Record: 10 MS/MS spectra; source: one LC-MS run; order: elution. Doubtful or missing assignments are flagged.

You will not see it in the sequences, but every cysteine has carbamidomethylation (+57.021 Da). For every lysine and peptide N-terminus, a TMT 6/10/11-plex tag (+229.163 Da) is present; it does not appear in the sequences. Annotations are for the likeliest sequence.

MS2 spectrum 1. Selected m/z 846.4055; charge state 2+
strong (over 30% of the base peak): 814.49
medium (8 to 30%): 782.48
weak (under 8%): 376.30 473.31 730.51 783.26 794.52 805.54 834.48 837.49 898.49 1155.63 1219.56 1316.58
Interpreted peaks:
376.30  y1 +K
794.52  y5
1219.56  y8 +YM(ox)D
473.31  b2 +QD
898.49  b5 +YM(ox)D
837.49  p-H2O²⁺
Sequence: QDYM(ox)DAM(ox)AEK (confidence 90%)
Calculated mass: 1690.7948 Da | Bonds covered: 3 of 9 | Species: Homo sapiens

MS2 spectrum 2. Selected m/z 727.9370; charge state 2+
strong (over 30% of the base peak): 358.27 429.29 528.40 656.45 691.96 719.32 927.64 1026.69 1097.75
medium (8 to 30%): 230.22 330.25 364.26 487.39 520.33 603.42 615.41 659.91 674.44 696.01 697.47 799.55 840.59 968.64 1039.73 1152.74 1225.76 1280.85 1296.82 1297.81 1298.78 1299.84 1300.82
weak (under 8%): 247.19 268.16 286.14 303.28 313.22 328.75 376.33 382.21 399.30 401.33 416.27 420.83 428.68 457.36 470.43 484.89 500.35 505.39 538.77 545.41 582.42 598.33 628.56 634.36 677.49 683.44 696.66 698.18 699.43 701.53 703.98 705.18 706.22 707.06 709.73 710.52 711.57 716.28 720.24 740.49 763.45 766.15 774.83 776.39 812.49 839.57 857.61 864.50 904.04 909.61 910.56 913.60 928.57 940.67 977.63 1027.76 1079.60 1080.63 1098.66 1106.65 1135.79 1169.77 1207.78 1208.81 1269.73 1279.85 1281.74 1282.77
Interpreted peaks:
303.28  y2 +QR
416.27  y3 +L
487.39  y4 +A
615.41  y5 +Q
799.55  y7 +AL
927.64  y8 +Q
1026.69  y9 +V
1097.75  y10 +A
358.27  b1 +Q
429.29  b2 +A
528.40  b3 +V
656.45  b4 +Q
840.59  b6 +AL
968.64  b7 +Q
1039.73  b8 +A
1152.74  b9 +L
1280.85  b10 +Q
286.14  y2-NH3
399.30  y3-NH3
470.43  y4-NH3
598.33  y5-NH3
909.61  y8-H2O
910.56  y8-NH3
330.25  a1
401.33  a2
500.35  a3
628.56  a4
719.32  p-H2O²⁺
928.57  y8+i
1027.76  y9+i
1098.66  y10+i
1281.74  b10+i
Sequence: QAVQALQALQR (confidence 99%)
Calculated mass: 1453.8568 Da | Bonds covered: 9 of 10 | Species: Homo sapiens

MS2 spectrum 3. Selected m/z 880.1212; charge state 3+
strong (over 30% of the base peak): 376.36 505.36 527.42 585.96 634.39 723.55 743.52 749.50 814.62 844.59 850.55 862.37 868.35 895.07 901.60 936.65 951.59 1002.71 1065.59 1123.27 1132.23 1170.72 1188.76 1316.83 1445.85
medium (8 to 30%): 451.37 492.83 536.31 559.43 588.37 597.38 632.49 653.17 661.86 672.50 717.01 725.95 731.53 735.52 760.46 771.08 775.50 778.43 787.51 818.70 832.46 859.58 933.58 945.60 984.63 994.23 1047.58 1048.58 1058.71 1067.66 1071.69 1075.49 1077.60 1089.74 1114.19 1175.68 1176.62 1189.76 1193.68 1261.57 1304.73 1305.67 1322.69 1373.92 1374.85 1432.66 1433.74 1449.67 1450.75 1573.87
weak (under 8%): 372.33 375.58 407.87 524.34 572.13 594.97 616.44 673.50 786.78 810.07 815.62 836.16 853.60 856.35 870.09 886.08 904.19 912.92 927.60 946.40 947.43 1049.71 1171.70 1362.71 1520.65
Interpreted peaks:
376.36  y1 +K
505.36  y2 +E
634.39  y3 +E
749.50  y4 +D
850.55  y5 +T
951.59  y6 +T
1065.59  y7 +N
1193.68  y8 +Q
597.38  y8²⁺
1322.69  y9 +E
661.86  y9²⁺
1450.75  y10 +Q
725.95  y10²⁺
775.50  y11²⁺ +V
912.92  y14²⁺ +STS
559.43  b3 +LSE
672.50  b4 +L
743.52  b5 +A
372.33  b5²⁺
814.62  b6 +A
407.87  b6²⁺
901.60  b7 +S
1002.71  b8 +T
1089.74  b9 +S
1188.76  b10 +V
594.97  b10²⁺
1316.83  b11 +Q
1445.85  b12 +E
723.55  b12²⁺
1573.87  b13 +Q
787.51  b13²⁺
844.59  b14²⁺ +N
895.07  b15²⁺ +T
945.60  b16²⁺ +T
1067.66  b18²⁺ +DE
1132.23  b19²⁺ +E
616.44  y3-H2O
832.46  y5-H2O
933.58  y6-H2O
1047.58  y7-H2O
1175.68  y8-H2O
1304.73  y9-H2O
717.01  y10-H2O²⁺
810.07  y12-H2O²⁺
904.19  y14-H2O²⁺
1071.69  b9-H2O
585.96  b10-H2O²⁺
886.08  b15-H2O²⁺
936.65  b16-H2O²⁺
994.23  b17-H2O²⁺
1058.71  b18-H2O²⁺
1123.27  b19-H2O²⁺
673.50  b4+i
815.62  b6+i
1189.76  b10+i
Sequence: LSELAASTSVQEQNTTDEEK (confidence 99%)
Calculated mass: 2637.3387 Da | Bonds covered: 17 of 19 | Species: Homo sapiens

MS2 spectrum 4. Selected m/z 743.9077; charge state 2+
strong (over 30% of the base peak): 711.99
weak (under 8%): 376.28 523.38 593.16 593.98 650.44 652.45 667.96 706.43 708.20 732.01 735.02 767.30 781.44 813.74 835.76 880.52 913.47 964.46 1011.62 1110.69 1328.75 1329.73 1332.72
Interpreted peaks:
376.28  y1 +K
523.38  y2 +F
652.45  y3 +E
706.43  b4
964.46  b6 +EE
735.02  p-H2O²⁺
Sequence: M(ox)VMVEEFK (confidence 90%)
Calculated mass: 1485.7977 Da | Bonds covered: 4 of 7 | Species: Homo sapiens

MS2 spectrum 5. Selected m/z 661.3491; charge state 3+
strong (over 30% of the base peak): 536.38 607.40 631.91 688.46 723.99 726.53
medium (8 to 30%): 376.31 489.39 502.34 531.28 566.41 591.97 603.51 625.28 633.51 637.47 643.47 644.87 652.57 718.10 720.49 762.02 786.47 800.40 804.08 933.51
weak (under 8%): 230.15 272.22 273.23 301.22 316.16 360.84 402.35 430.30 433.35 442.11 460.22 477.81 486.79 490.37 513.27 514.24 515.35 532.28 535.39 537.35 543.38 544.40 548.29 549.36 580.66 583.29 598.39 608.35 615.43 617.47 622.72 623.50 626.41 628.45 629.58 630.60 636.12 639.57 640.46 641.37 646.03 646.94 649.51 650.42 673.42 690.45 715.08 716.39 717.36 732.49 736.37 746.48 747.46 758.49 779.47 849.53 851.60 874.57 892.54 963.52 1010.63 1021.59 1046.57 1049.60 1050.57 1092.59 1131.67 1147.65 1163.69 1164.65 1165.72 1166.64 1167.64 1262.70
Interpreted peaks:
376.31  y1 +K
536.38  y2 +C
607.40  y3 +A
720.49  y4 +L
851.60  y5 +M
544.40  b3 +NSI
615.43  b4 +A
746.48  b5 +M
874.57  b6 +Q
502.34  b7²⁺ +E
1131.67  b8 +Q
566.41  b8²⁺
1262.70  b9 +M
631.91  b9²⁺
688.46  b10²⁺ +L
723.99  b11²⁺ +A
804.08  b12²⁺ +C
537.35  y2+i
608.35  y3+i
747.46  b5+i
Sequence: NSIAMQEQMLACK (confidence 90%)
Calculated mass: 1981.0201 Da | Bonds covered: 10 of 12 | Species: Homo sapiens

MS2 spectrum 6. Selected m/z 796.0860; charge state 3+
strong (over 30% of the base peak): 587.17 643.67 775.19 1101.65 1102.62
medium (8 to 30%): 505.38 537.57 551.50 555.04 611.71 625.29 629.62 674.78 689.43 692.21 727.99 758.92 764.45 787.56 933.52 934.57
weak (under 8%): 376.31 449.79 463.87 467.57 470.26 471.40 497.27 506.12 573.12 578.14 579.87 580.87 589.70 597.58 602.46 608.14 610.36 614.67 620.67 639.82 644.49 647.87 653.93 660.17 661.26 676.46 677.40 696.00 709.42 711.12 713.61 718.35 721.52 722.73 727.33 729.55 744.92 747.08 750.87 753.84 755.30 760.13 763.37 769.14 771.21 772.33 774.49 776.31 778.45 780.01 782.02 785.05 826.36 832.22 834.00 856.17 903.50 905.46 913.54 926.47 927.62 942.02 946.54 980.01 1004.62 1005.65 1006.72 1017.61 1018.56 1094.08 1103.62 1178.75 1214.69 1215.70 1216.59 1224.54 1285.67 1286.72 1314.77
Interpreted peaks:
376.31  y1 +K
505.38  y2 +E
721.52  y4 +TD
933.52  y6 +PD
1004.62  y7 +A
1101.65  y8 +P
551.50  y8²⁺
1214.69  y9 +L
676.46  b4
926.47  b6 +LH
537.57  b7²⁺ +M(ox)
587.17  b8²⁺ +V
1285.67  b9 +L
643.67  b9²⁺
692.21  b10²⁺ +P
677.40  b4+i
934.57  y6+i
1102.62  y8+i
Sequence: GLM(ox)ELHM(ox)VLPAPDTDEK (confidence 99%)
Calculated mass: 2385.2326 Da | Bonds covered: 10 of 16 | Species: Homo sapiens

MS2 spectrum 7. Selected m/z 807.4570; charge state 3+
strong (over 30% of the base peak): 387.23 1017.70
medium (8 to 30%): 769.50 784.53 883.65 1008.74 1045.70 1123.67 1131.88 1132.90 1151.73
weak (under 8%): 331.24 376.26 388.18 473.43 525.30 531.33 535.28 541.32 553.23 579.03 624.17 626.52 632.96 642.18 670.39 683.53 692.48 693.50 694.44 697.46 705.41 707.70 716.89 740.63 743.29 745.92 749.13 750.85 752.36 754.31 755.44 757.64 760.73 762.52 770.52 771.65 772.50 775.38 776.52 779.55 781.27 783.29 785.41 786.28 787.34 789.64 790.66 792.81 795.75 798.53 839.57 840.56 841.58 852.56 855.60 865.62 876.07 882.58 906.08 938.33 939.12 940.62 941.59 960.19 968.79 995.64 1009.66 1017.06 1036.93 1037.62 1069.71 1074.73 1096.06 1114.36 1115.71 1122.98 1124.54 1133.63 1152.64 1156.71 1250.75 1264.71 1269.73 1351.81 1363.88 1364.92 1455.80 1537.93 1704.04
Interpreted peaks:
387.23  y3 +PDR
1069.71  y7
1156.71  y8 +S
1537.93  y12
769.50  y12²⁺
876.07  y14²⁺ +NV
940.62  y15²⁺ +E
1045.70  y17²⁺ +PL
331.24  b1 +T
541.32  b3 +PL
670.39  b4 +E
784.53  b5 +N
883.65  b6 +V
1151.73  b9 +PGN
1264.71  b10 +L
632.96  b10²⁺
1351.81  b11 +S
960.19  b14²⁺ +PIK
1017.70  b15²⁺ +D
1123.67  b17²⁺ +PD
683.53  y10-H2O²⁺
1008.74  b15-H2O²⁺
855.60  a6
388.18  y3+i
785.41  b5+i
1152.64  b9+i
Sequence: TPLENVPGNLSPIKDPDR (confidence 99%)
Calculated mass: 2419.3477 Da | Bonds covered: 11 of 17 | Species: Homo sapiens

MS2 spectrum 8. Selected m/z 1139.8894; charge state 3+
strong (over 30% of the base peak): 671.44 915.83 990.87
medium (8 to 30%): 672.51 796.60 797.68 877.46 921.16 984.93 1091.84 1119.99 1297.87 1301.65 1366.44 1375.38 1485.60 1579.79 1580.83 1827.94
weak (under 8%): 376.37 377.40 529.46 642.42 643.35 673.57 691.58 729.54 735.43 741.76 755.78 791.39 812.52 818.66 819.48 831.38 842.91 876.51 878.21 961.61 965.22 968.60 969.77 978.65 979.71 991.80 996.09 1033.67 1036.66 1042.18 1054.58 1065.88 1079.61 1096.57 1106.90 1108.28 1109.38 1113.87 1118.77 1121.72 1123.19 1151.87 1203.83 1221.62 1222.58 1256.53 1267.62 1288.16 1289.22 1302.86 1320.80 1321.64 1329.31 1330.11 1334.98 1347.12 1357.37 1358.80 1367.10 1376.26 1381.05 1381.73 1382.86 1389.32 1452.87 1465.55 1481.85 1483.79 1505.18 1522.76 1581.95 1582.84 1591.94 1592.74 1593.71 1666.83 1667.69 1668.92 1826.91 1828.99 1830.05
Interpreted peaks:
376.37  y1 +K
671.44  y4 +PPT
978.65  y6 +CF
1221.62  y8 +DQ
1381.73  y9 +C
796.60  y11²⁺ +PL
1033.67  y15²⁺
529.46  b3 +EVA
642.42  b4 +I
729.54  b5 +S
1579.79  b13
1666.83  b14 +S
1826.91  b15 +C
812.52  b6-H2O
672.51  y4+i
979.71  y6+i
1667.69  b14+i
Sequence: EVAISTFSSSNQVSCPLCDQCFPPTK (confidence 99%)
Calculated mass: 3416.6456 Da | Bonds covered: 12 of 25 | Species: Homo sapiens

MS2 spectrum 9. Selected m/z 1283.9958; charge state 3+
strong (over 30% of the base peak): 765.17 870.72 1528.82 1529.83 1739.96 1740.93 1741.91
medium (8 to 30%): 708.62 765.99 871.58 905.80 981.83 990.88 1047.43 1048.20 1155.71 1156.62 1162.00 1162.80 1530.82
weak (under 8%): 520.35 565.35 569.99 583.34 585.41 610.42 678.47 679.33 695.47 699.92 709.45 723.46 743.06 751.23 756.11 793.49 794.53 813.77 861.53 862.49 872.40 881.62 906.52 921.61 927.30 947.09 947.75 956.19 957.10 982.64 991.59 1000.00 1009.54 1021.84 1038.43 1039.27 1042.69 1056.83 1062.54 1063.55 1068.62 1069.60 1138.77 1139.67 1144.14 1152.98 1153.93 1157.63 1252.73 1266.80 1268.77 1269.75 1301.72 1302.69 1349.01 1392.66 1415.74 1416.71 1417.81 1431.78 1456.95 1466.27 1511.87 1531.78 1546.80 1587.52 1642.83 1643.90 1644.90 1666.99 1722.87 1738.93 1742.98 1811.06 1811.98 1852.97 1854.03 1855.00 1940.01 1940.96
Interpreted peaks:
520.35  y3 +SGK
678.47  y5 +SA
793.49  y6 +D
921.61  y7 +Q
1068.62  y8 +F
1155.71  y9 +S
1268.77  y10 +L
1431.78  y11 +Y
1642.83  y13 +PN
1739.96  y14 +P
870.72  y14²⁺
1852.97  y15 +L
1940.01  y16 +S
1162.00  y20²⁺
610.42  b3 +HDQ
723.46  b4 +I
794.53  b5 +A
881.62  b6 +S
1009.54  b7 +Q
1301.72  b9 +EY
1415.74  b10 +N
708.62  b10²⁺
765.17  b11²⁺ +I
1738.93  b13 +PI
905.80  b14²⁺ +A
956.19  b15²⁺ +T
991.59  b7-H2O
990.88  b16-H2O²⁺
1528.82  b11 or y26²⁺
1069.60  y8+i
1269.75  y10+i
1302.69  b9+i
1643.90  y13+i
1740.93  y14+i
Sequence: HDQIASQEYNIPIATSLPPNYLSFQDSASGK (confidence 99%)
Calculated mass: 3848.9627 Da | Bonds covered: 22 of 30 | Species: Homo sapiens

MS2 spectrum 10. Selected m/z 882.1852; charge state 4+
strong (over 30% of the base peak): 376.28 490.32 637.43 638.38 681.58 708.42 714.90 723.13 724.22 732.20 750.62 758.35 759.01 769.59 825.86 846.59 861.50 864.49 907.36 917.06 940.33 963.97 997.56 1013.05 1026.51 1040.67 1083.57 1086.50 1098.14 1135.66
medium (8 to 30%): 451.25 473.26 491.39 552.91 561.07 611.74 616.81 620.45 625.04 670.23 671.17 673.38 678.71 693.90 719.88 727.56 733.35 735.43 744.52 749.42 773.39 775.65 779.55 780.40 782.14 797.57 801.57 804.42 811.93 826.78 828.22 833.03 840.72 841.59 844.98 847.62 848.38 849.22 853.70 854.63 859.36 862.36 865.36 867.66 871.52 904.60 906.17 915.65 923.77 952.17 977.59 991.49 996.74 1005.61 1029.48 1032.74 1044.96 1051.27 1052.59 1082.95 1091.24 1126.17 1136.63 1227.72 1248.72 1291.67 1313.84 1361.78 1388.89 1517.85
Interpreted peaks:
376.28  y1 +K
490.32  y2 +N
637.43  y3 +F
708.42  y4 +A
779.55  y5 +A
801.57  y12²⁺
923.77  y14²⁺ +ED
1032.74  y16²⁺ +AF
1082.95  y17²⁺ +T
749.42  b5
991.49  b7 +LE
1248.72  b9 +EQ
1361.78  b10 +I
473.26  y2-NH3
491.39  y2+i
638.38  y3+i
Sequence: VGTDM(ox)LEEQITAFEDYVQSMDVAAFNK (confidence 80%); VGTDMLEEQITAFEDYVQSM(ox)DVAAFNK (confidence 15%)
Localization is not certain.
Species: Homo sapiens

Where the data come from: organism=Homo sapiens. The study develops small-molecule molecular glues that reprogram the CRL4-CRBN E3 ligase to degrade the Treg transcription factor Helios. Global proteomics in Jurkat cells treated with DMSO (triplicate) or 1 µM of compound ALV1 or ALV2 for 4 hours assesses degradation selectivity, with all conditions multiplexed in one TMT 11-plex pool analysed as 24 fractions. Recorded for this sample: run type: fraction series; strain: Jurkat; material: cells; health: T-cell acute lymphoblastic leukemia cell line; time: 4 hours; tmt channels: vehicle (DMSO) x3, ALV1 1 µM, ALV2 1 µM; fraction: 15. The protein sample was treated with trypsin for digestion. These are CID spectra acquired on Orbitrap Fusion Lumos. Fragment m/z values are accurate only to about 0.5.